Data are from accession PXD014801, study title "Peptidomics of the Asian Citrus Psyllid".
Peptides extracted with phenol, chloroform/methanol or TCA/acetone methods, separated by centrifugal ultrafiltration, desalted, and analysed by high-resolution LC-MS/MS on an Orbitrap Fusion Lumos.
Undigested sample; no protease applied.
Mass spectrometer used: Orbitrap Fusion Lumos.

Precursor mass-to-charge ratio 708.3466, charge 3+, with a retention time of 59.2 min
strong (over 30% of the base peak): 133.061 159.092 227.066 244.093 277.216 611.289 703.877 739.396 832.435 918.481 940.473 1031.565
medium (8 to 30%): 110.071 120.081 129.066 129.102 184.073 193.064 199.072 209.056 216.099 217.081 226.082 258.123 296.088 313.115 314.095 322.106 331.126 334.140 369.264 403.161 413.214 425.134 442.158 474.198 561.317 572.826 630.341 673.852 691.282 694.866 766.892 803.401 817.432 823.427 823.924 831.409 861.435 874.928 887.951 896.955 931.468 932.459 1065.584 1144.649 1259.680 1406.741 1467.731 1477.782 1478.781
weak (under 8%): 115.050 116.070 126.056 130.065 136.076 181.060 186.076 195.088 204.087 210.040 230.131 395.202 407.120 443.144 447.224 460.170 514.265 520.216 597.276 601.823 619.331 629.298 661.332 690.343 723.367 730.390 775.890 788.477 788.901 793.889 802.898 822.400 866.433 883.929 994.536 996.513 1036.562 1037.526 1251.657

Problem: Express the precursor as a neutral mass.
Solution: 2122.018 Da, obtained as 3 × (m/z − 1.00728).

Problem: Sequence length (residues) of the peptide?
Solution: Peptide length = 18 residues.

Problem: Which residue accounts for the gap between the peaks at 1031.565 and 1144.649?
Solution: Observed difference: 113.084. Matching residue: leucine or isoleucine (L/I). Residue mass: 113.084.

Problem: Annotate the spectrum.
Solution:
y4	413.214
y5	514.265
y6	661.332
y7	817.432
y8	918.481
y9	1031.565
y10	1144.649
y10^2	572.826
y11	1259.680
y11^2	630.341
y12	1406.741
y12^2	703.877
y13	1477.782
y13^2	739.396
y14^2	832.435
y15^2	896.955
y16^2	940.473
b2	244.093
b3	331.126
b4	460.170
y4-18	395.202
y12-18^2	694.866
y13-18^2	730.390
y14-18^2	823.427
y14-17^2	823.924
y15-18^2	887.951
y16-18^2	931.468
b2-18	226.082
b2-17	227.066
b3-18	313.115
b4-18	442.158
b4-17	443.144
a2	216.099
int HG	195.088
int SE-18	199.072
int SE	217.081
int WA-28	230.131
int WA	258.123
int AFD	334.140
int SEW	403.161
int AFDL	447.224
int SEWA	474.198
int WAFD	520.216
imm. H	110.071
imm. F	120.081
imm. W	159.092
y13 isotope	1478.781

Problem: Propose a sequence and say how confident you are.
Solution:
1) DQSEWAFDLITRFTHGSL | 99%